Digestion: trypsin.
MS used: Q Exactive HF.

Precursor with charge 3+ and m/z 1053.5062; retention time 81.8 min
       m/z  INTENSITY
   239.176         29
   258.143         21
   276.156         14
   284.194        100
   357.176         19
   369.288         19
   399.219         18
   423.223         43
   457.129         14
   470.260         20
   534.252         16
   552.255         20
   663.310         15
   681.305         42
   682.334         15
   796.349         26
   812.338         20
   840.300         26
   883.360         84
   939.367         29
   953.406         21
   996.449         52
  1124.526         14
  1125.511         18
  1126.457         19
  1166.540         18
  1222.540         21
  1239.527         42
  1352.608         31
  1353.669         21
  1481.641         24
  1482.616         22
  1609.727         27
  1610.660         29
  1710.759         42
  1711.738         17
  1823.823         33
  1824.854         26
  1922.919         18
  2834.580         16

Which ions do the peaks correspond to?
276.156 y2 +EK, 423.223 y3 +F, 552.255 y4 +E, 681.305 y5 +E, 796.349 y6 +D, 883.360 y7 +S, 996.449 y8 +L, 1125.511 y9 +E, 1239.527 y10 +N, 1352.608 y11 +L, 1481.641 y12 +E, 1609.727 y14 +GA, 1710.759 y15 +T, 1823.823 y16 +L, 1922.919 y17 +V, 284.194 b3 +LGI, 258.143 y2-H2O, 534.252 y4-H2O, 663.310 y5-H2O, 1222.540 y22-H2O(2+), 357.176 internal-ELN, 399.219 internal-GIID, 470.260 internal-LNEL

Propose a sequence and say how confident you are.
  LGIIDANDTEGHVLTGAELNELSDEEFEK: confident, 99%

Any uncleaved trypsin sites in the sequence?
Missed cleavages: none.